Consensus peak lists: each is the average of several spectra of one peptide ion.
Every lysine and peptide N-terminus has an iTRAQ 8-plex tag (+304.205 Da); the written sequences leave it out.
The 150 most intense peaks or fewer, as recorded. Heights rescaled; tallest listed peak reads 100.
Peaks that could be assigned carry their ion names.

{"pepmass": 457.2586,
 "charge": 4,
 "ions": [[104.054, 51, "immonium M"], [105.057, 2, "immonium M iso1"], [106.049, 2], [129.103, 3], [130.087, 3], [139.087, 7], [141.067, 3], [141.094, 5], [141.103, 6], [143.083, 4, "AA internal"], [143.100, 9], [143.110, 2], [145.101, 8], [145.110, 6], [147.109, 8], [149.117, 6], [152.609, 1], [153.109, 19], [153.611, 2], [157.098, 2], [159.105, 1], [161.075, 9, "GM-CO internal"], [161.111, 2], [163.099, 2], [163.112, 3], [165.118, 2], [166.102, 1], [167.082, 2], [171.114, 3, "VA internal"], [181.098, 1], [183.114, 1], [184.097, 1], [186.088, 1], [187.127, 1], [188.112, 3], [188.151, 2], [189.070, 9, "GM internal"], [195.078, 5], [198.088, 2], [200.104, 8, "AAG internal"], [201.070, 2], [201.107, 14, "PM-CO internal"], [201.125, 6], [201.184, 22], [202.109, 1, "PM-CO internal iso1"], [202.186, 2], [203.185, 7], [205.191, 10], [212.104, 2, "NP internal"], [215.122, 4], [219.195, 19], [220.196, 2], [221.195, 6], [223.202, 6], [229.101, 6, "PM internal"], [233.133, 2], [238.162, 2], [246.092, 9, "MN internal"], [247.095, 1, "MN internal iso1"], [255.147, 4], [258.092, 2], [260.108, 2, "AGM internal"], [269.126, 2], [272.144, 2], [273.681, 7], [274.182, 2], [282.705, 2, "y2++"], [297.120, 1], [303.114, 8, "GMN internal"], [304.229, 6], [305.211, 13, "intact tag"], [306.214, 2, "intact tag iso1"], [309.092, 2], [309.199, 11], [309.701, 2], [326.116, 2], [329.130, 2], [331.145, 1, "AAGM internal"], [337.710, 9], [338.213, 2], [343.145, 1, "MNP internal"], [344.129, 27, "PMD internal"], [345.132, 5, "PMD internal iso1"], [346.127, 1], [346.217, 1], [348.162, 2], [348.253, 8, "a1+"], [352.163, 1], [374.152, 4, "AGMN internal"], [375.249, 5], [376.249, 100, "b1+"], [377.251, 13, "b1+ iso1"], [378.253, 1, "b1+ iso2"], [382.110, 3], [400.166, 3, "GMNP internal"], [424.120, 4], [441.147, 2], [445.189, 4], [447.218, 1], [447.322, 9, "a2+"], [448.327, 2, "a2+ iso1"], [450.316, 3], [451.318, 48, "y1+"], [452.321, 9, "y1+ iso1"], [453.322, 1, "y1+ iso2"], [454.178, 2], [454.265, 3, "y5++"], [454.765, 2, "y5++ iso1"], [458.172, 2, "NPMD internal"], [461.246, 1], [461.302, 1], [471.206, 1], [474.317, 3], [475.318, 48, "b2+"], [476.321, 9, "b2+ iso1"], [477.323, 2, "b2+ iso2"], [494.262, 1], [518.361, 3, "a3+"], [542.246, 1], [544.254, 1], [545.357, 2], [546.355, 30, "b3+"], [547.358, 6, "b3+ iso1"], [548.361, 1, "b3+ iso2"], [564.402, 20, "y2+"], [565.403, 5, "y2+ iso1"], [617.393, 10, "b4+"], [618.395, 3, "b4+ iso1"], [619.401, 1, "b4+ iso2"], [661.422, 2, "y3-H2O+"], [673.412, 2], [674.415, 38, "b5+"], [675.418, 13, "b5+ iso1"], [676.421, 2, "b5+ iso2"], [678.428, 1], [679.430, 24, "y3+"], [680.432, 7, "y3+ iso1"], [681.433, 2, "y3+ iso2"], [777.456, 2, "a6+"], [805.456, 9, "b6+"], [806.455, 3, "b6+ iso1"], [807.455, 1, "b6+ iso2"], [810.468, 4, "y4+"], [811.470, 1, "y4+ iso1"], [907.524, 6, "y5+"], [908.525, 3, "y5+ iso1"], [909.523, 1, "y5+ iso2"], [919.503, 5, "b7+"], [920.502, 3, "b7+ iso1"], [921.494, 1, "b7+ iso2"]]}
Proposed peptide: AVAAGMNPMDLK
Confidence: 0.99
Could also be: nothing close
Mods: only the fixed ones | Calculated mass: 1825.0051 Da | Bonds covered: 11 of 11 | Source protein: Chaperonin GroEL (groEL, P0A6F5) | Location: 106-117

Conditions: Taxon: Escherichia coli. Precursor fragmentation: HCD.